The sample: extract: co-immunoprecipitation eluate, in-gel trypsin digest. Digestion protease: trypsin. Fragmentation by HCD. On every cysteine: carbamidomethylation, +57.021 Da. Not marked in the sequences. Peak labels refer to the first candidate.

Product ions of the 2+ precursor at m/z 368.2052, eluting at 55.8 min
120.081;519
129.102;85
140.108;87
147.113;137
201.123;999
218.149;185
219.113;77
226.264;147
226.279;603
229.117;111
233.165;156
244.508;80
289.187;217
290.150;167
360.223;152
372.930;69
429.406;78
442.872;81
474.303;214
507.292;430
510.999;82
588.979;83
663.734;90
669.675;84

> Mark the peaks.
147.113 y1 | 218.149 y2 | 289.187 y3 | 360.223 y4 | 507.292 y5 | 229.117 b2 | 129.102 y1-H2O | 201.123 a2 | 219.113 internal FA | 290.150 internal FAA | 120.081 immonium F

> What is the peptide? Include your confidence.
1. DLFAAAK [confident]

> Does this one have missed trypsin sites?
No missed sites.